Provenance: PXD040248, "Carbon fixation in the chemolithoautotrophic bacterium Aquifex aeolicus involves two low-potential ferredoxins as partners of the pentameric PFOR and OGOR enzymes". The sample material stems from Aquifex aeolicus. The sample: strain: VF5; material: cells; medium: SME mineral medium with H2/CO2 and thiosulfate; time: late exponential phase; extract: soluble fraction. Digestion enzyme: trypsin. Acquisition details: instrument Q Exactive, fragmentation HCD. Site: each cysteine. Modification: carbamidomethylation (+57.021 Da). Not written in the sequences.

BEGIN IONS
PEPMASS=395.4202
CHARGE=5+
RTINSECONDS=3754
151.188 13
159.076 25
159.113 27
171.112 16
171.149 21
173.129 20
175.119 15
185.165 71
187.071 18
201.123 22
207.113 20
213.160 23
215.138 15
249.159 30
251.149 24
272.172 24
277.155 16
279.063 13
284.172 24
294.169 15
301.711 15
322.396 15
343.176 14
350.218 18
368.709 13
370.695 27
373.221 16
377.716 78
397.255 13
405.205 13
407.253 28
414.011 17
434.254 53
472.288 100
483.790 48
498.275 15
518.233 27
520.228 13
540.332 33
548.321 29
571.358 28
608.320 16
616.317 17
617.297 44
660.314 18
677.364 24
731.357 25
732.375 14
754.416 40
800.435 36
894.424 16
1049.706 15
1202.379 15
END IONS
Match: LKESSDAYIVIHNDKIK (very likely, 90%)
Calculated mass: 1972.0629 Da
Intensity explained: 25%
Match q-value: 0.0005
Organism: Aquifex aeolicus
Neutral mass: 1972.065 Da
Residues whose order the peaks leave open: L1-D6, H12-K17
Labelled peaks: y6 (754.416) | y6^2 (377.716) | y7^2 +I (434.254) | y8^2 +V (483.790) | y9^2 +I (540.332) | b6 (660.314) | b7 +A (731.357) | b8 +Y (894.424) | y6-H2O^2 (368.709) | internal-VIH (350.218)